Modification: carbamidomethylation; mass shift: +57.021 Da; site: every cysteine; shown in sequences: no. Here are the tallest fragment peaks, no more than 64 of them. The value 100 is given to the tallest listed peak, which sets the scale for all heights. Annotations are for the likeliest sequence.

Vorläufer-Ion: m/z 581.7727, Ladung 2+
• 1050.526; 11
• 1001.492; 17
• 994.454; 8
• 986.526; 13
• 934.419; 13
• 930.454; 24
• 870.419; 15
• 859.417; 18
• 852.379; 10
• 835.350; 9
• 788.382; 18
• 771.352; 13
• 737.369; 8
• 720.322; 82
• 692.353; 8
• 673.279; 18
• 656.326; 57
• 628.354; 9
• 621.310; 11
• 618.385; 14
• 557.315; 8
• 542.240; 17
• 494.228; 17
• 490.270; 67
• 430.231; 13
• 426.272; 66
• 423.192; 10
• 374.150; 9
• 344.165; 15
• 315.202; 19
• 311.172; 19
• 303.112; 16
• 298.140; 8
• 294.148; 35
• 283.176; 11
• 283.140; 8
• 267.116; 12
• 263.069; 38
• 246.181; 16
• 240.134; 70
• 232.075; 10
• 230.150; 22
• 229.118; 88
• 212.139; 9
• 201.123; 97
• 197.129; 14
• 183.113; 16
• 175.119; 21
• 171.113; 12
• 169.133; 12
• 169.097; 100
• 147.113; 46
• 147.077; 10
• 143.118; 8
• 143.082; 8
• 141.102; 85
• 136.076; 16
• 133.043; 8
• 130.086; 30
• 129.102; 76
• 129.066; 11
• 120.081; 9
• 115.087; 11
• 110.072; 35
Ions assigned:
- 147.113: y1
- 294.148: y2
- 490.270: y4
- 621.310: y5
- 692.353: y6
- 852.379: y7
- 994.454: y9
- 169.097: b2
- 240.134: b3
- 311.172: b4
- 542.240: b6
- 673.279: b7
- 129.102: y1-H2O
- 130.086: y1-NH3
- 230.150: y2-CH4SO
- 426.272: y4-CH4SO
- 557.315: y5-CH4SO
- 788.382: y7-CH4SO
- 835.350: y7-NH3
- 859.417: y8-CH4SO
- 930.454: y9-CH4SO
- 1001.492: y10-CH4SO
- 141.102: a2
- 212.139: a3
- 283.176: a4
- 303.112: internal AAC
- 344.165: internal PVM[+15.9949]
- 374.150: internal AAAC
- 133.043: Imm-C(cam)
Match: PAAACAMPVM[+15.9949]K (confidence 0.99)
Mods: oxidation on M10
Molecular formula: C48H83N13O14S3
Monoisotopic mass: 1161.5345 Da
Cleavages seen: 8 of 10
Observed mass: 1161.531 Da
Residues the ladder does not order: P1-A2, P8-V9

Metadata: Species listed for the study: Spodoptera frugiperda and Trichoplusia ni. Conditions of this sample: strain: Sf21; material: cells; extract: tryptic peptides, high pH reversed-phase prefractionated; method: MaxQuant Andromeda peak list, HCD FTMS. The protease used was trypsin. Peaks come from MaxQuant's processed lists, in which most multiply charged fragments are given as 1+.